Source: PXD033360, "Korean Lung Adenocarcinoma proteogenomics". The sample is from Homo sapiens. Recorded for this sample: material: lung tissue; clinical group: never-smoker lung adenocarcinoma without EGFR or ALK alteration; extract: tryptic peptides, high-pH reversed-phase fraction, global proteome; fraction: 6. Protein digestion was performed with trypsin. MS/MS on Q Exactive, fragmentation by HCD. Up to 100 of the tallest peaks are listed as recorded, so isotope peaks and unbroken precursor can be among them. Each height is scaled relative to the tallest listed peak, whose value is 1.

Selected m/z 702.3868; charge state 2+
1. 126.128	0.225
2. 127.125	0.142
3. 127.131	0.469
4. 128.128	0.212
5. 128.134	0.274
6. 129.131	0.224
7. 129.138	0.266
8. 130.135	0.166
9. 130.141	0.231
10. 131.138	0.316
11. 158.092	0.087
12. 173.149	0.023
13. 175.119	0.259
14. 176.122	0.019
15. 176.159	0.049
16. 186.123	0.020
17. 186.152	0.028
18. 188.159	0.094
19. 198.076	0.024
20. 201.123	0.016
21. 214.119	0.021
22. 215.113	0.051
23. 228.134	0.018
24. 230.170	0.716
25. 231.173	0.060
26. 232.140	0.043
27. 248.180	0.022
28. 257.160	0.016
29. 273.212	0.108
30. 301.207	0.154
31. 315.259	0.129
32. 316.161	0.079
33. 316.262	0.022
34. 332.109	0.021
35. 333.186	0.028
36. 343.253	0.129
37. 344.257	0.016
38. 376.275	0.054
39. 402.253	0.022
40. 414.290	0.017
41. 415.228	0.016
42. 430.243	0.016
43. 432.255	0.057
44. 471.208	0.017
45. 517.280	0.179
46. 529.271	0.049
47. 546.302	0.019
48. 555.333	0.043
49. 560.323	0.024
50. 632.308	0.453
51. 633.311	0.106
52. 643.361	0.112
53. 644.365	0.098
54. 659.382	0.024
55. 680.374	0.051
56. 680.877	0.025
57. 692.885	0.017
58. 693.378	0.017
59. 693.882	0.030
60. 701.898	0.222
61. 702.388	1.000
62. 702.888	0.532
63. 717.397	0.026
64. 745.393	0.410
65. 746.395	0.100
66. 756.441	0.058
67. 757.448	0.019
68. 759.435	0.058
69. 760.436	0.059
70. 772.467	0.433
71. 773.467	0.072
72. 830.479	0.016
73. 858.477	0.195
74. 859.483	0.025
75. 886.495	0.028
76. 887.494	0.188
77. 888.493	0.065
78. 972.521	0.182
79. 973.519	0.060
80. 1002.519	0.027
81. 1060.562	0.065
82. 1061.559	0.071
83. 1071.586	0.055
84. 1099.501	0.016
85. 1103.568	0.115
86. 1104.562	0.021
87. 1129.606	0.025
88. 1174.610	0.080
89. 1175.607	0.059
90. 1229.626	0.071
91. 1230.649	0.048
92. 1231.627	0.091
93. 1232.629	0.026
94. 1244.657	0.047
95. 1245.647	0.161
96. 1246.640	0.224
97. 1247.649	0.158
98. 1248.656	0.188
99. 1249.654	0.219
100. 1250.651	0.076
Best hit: [TMT6plex]-ATDDLINVTGR, 0.99
Modified residues: a TMT 6/10/11-plex tag on the N-terminus
Chemical formula: C56[13C]4H103N16[15N]O21
Theoretical neutral mass: 1402.7619 Da
Intensity explained: 74%
Bonds covered: 10 of 10
Precursor neutral mass: 1402.759 Da
Fragment ions:
y1 +R 175.119
y2 +G 232.140
y3 +T 333.186
y4 +V 432.255
y5 +N 546.302
y6 +I 659.382
y7 +L 772.467
y8 +D 887.494
y9 +D 1002.519
y10 +T 1103.568
b1 +[TMT6plex]-A 301.207
b2 +T 402.253
b3 +D 517.280
b4 +D 632.308
b5 +L 745.393
b6 +I 858.477
b7 +N 972.521
b8 +V 1071.586
y1-NH3 158.092
y2-NH3 215.113
y3-NH3 316.161
y4-NH3 415.228
y5-NH3 529.271
a1 273.212
a5 717.397
a6 830.479
parent-H2O²⁺ 693.378
parent²⁺ 702.388
int. NV-CO 186.123
int. VT 201.123
int. NV 214.119
int. IN 228.134
int. TDD 332.109
tag ion 230.170
reporter ion 126.128
reporter ion 127.125
reporter ion 127.131
reporter ion 128.128
reporter ion 128.134
reporter ion 129.131
reporter ion 129.138
reporter ion 130.135
reporter ion 130.141
reporter ion 131.138
y1 13C 176.122
tag ion 13C 231.173
b4 13C 633.311
parent²⁺ 13C 702.888
b5 13C 746.395
y7 13C 773.467
b6 13C 859.483
y8 13C 888.493
b7 13C 973.519
y10 13C 1104.562